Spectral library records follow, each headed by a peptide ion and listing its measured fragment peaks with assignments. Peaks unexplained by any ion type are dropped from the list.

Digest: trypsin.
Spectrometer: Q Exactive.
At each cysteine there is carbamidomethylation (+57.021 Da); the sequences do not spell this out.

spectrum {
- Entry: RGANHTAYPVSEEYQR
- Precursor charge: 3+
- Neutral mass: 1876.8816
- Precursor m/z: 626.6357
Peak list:
136.076,7 <immonium Y>
169.134,7 <internal PV-CO>
175.119,6 <y1>
197.128,2 <internal PV>
292.130,1 <internal YQ>
346.125,2 <internal SEE>
399.210,14 <b4>
427.209,2 <b8-H2O^2>
466.242,6 <y3>
508.276,11 <a5>
536.271,20 <b5>
595.285,9 <y4>
619.307,41 <b6-H2O>
637.315,26 <b6>
680.360,4 <a7>
690.344,35 <b7-H2O>
708.356,34 <b7>
724.328,3 <y5>
811.359,53 <y6>
843.424,28 <a8>
871.420,28 <b8>
910.429,27 <y7>
990.457,2 <y8-NH3>
1007.480,100 <y8>
1170.544,19 <y9>
1241.581,12 <y10>
}
Confidence: secure, 99%

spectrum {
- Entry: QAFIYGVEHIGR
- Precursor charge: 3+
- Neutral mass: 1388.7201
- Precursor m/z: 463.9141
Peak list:
101.070,13 <a1>
102.055,12 <immonium E>
110.071,32 <immonium H>
120.081,100 <immonium F>
129.102,27 <internal GV-CO>
136.075,79 <immonium Y>
157.097,4 <internal GV>
175.118,32 <y1>
182.092,25 <b2-H2O>
183.075,7 <b2-NH3>
191.117,7 <internal AF-CO>
193.097,6 <internal YG-CO>
200.102,11 <b2>
215.113,4 <y2-NH3>
219.112,3 <internal AF>
221.090,10 <internal YG>
223.155,7 <internal HI-CO>
232.139,20 <y2>
249.096,11 <internal EH-H2O>
251.148,9 <internal HI>
267.107,9 <internal EH>
297.161,3 <y5-H2O^2>
329.160,20 <b3-H2O>
330.145,3 <b3-NH3>
345.224,28 <y3>
423.198,3 <internal GVEH>
442.244,14 <b4-H2O>
482.283,67 <y4>
593.313,9 <y5-H2O>
611.322,45 <y5>
662.328,15 <b6-H2O>
710.390,6 <y6>
767.414,63 <y7>
930.475,53 <y8>
}
Confidence: secure, 99%

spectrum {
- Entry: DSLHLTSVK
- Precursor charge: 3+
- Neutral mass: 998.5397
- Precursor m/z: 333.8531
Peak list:
110.071,100 <immonium H>
129.102,46 <y1-H2O>
130.086,61 <y1-NH3>
147.112,58 <y1>
175.071,24 <a2>
203.065,3 <b2>
246.180,13 <y2>
284.160,9 <internal LTS-H2O>
302.168,2 <internal LTS>
320.170,7 <internal SLH-H2O>
338.180,12 <internal SLH>
352.196,5 <internal HLT>
364.233,4 <internal LHL>
434.260,14 <y4>
439.229,4 <internal HLTS>
529.330,3 <y5-H2O>
547.344,21 <y5>
684.396,50 <y6>
}
Confidence: secure, 99%

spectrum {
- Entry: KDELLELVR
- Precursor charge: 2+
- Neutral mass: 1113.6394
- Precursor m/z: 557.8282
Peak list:
84.045,1 <immonium E-H2O>
84.082,97 <immonium K-NH3>
86.097,12 <immonium L/I>
101.108,6 <a1>
158.092,3 <y1-NH3>
175.119,19 <y1>
215.140,2 <internal EL-CO>
226.119,8 <b2-H2O>
227.103,8 <b2-NH3>
243.134,4 <internal EL>
245.077,4 <internal DE>
257.161,3 <y2-NH3>
274.188,2 <y2>
355.162,4 <b3-H2O>
356.145,4 <b3-NH3>
356.218,5 <internal ELL>
358.161,6 <internal DEL>
370.246,3 <y3-NH3>
373.172,4 <b3>
387.272,12 <y3>
458.265,3 <a4>
468.248,2 <b4-H2O>
469.232,1 <b4-NH3>
471.248,2 <internal DELL>
485.265,2 <y8-NH3^2>
486.257,2 <b4>
498.305,2 <y4-H2O>
516.315,20 <y4>
548.824,1 <parent-H2O^2>
629.399,43 <y5>
728.385,2 <b6>
742.483,31 <y6>
853.520,7 <y7-H2O>
871.526,53 <y7>
968.545,3 <y8-H2O>
986.553,100 <y8>
1114.648,23 <parent>
}
Confidence: secure, 99%

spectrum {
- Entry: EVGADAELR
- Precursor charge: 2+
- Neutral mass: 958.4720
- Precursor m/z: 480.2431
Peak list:
101.069,19 <internal GA-CO>
102.055,15 <a1>
129.066,14 <internal GA>
158.092,7 <y1-NH3>
159.077,2 <internal AD-CO>
175.118,32 <y1>
187.070,5 <internal AD>
201.086,4 <internal AE>
201.123,79 <a2>
211.107,28 <b2-H2O>
229.118,4 <b2>
244.092,12 <internal GAD>
258.144,7 <a3>
268.128,9 <b3-H2O>
271.176,11 <y2-NH3>
286.138,2 <b3>
288.203,50 <y2>
315.129,2 <internal GADA>
316.111,5 <internal DAE>
339.165,2 <b4-H2O>
400.217,2 <y3-NH3>
417.245,9 <y3>
488.285,49 <y4>
585.293,3 <y5-H2O>
603.308,61 <y5>
674.347,12 <y6>
713.356,2 <y7-H2O>
714.343,3 <y7-NH3>
731.366,100 <y7>
}
Confidence: secure, 99%